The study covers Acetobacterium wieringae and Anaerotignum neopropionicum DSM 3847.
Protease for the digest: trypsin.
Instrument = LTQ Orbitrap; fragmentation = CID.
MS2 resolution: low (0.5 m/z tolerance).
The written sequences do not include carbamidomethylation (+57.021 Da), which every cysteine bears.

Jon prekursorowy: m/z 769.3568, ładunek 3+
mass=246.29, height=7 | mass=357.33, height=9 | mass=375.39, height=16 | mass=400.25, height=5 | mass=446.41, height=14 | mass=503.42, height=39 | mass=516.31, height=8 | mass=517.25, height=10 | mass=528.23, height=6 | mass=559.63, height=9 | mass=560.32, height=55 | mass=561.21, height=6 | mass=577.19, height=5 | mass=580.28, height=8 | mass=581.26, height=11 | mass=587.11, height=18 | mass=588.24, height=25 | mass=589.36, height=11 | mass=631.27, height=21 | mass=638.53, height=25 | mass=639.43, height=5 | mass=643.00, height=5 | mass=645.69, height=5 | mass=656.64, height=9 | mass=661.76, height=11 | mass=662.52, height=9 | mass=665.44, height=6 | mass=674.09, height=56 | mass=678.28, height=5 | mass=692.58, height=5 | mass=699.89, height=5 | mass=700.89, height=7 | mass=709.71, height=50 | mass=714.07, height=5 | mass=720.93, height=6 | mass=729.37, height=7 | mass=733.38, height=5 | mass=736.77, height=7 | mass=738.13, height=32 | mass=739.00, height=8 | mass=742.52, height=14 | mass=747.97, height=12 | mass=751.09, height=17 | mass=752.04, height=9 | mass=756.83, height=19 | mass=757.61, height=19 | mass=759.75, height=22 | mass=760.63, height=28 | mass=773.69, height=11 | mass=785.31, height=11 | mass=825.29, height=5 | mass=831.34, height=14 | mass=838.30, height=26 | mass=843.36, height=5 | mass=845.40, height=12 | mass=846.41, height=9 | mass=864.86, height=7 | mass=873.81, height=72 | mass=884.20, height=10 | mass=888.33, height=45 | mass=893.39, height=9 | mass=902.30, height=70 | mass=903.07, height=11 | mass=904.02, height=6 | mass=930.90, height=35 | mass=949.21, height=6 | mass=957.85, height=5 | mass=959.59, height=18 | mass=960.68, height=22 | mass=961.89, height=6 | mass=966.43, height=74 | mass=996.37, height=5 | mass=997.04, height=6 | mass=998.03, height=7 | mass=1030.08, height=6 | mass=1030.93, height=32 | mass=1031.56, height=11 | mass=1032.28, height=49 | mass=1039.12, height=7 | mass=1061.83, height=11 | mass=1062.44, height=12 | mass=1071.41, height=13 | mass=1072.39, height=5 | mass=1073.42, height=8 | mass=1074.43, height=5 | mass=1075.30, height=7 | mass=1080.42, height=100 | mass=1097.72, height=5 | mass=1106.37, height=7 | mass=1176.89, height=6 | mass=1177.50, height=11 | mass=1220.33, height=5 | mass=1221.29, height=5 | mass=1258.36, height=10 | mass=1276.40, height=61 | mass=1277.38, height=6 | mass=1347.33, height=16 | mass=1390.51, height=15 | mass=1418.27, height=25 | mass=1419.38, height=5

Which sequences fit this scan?
1. SGTGNTQEMAEAVAAGAEAGGAEVK	99%

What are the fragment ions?
375.39,y3
400.25,b5-NH3
446.41,y4
503.42,y5
560.32,y6
561.21,y6 isotope
580.28,b12-H2O++
631.27,y7
674.09,b14++
709.71,b15++
729.37,b16-H2O++
738.13,b16++
760.63,y8
831.34,y9
838.30,b18++
864.86,b19-H2O++
873.81,b19++
888.33,y10
893.39,b20-H2O++
902.30,b20++
930.90,b21++
959.59,y11
966.43,b22++
1030.93,b23++ or y22++
1080.42,b24++
1106.37,b11
1177.50,b12
1276.40,b13
1277.38,b13 isotope

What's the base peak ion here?
m/z 1080.42 corresponds to b24++, i.e. the first 24 residues (SGTGNTQEMAEAVAAGAEAGGAEV), charge 2+.

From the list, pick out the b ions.
b11, b12, b13, b14, b15, b16, b18, b19, b20, b21, b22 and b24.

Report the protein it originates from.
Flavodoxin (ACWI_14590, A0A1F2PHS1, Acetobacterium wieringae), residues 10 to 34 (other genes whose proteins hold it: 1).

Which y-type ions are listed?
y3, y4, y5, y6, y7, y8, y9, y10 and y11.